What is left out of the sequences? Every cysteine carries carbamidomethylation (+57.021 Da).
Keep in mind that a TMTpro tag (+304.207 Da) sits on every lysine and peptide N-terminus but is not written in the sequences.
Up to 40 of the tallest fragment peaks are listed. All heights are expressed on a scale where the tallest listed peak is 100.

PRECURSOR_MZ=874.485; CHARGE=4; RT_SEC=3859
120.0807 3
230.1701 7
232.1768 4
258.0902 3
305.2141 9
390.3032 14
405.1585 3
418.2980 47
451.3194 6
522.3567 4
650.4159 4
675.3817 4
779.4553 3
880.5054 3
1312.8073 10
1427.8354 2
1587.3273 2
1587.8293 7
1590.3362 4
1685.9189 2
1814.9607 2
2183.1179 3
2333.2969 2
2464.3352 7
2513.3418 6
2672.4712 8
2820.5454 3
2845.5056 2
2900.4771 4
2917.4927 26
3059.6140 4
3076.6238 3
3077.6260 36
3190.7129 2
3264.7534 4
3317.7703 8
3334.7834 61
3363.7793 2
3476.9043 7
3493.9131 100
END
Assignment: IPCFPIESKEEEDKTEQAK - near certain
PTMs: only the fixed ones
Molecular formula: C130[13C]28H256N28[15N]8O48S
Intensity explained: 38%
Bonds covered: 11 of 18
From protein: Microtubule-associated protein 2 (Map2, P15146)
Organism: Rattus norvegicus
Measured neutral mass: 3493.911 Da
Peak assignments: 120.0807: imm. F, 305.2141: whole tag, 390.3032: a1, 405.1585: PCF internal, 418.2980: b1, 451.3194: y1, 522.3567: y2, 650.4159: y3, 675.3817: b3, 779.4553: y4, 880.5054: y5, 1312.8073: y6, 1427.8354: y7, 1685.9189: y9, 1814.9607: y10, 2183.1179: b13, 2820.5454: y16, 2845.5056: b16, 3059.6140: y18-H2O, 3077.6260: y18

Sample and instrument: Species: Rattus norvegicus. The peptides come from proteins digested with trypsin. Spectrometer: Q Exactive HF.